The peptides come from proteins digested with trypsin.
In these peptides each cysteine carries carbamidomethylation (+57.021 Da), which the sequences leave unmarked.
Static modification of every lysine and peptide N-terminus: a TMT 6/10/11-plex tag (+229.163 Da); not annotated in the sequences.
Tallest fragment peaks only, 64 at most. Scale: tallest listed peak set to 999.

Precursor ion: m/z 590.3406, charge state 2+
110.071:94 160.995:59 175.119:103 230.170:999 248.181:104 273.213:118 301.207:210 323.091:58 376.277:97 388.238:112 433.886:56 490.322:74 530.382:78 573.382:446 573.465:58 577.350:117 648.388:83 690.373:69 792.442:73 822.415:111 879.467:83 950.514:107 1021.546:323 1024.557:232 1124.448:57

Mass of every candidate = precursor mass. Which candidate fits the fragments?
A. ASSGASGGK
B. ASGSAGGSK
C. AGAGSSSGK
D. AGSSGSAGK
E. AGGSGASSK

Choice A (ASSGASGGK). b and y ions that find a matching peak: 9 for A, 7 for B, 3 for C, 4 for D and 3 for E.

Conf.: 99%
Fragment ions: 230.170 tag ion | 273.213 a1 | 301.207 b1 | 376.277 y1 | 388.238 b2 | 490.322 y3 | 577.350 y4 | 648.388 y5 | 690.373 b6 | 792.442 y7 | 879.467 y8